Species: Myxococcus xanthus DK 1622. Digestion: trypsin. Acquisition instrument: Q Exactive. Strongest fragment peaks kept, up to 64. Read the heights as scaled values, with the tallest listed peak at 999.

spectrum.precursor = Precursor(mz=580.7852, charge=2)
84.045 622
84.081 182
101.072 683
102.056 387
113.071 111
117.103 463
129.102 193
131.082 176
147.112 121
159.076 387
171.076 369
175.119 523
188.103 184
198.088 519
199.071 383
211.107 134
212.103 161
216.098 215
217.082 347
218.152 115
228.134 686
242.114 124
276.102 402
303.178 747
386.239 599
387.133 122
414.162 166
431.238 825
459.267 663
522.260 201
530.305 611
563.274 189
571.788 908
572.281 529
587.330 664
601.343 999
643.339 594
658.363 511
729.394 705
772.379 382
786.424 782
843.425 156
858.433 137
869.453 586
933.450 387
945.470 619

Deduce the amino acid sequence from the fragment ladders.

The precursor at m/z 580.7852 with charge 2+ has a neutral mass of 1159.556 Da.

y ions read from the C-terminal end; the starting point is water plus a proton (19.018):
y1 175.119: +156.101 = R
y? 303.178: +128.059 = perhaps Q, or A + G (order unknown)
y? 431.238: +128.060 = Q
y? 530.305: +99.067 = V
y? 601.343: +71.038 = A
y? 729.394: +128.051 = Q
y? 858.433: +129.039 = E
y? 945.470: +87.037 = S
From the end of the y ladder to the whole peptide (MH+): 215.09 = perhaps N + T, or Q + S (order unknown)

Reading, N- to C-terminus: [215.09 Da]SEQAVQ[128.059 Da]R (unresolved stretches are given as masses).

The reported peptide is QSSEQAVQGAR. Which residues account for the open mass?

215.09: QS, 215.091 by calculation
128.059: GA, 128.059 by calculation
Its calculated mass is 1159.558 Da, and the precursor gives 1159.556.

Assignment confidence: almost certain
Assignments: 84.045 -> imm E-H2O | 101.072 -> a(1) | 102.056 -> imm E | 175.119 -> y(1) | 188.103 -> a(2) | 198.088 -> b(2)-H2O | 199.071 -> b(2)-NH3 | 216.098 -> b(2) | 217.082 -> internal SE | 228.134 -> internal VQ | 303.178 -> y(3) | 414.162 -> b(4)-H2O | 431.238 -> y(4) | 530.305 -> y(5) | 571.788 -> precursor-H2O^2 | 572.281 -> precursor-NH3^2 | 601.343 -> y(6) | 729.394 -> y(7) | 858.433 -> y(8) | 945.470 -> y(9)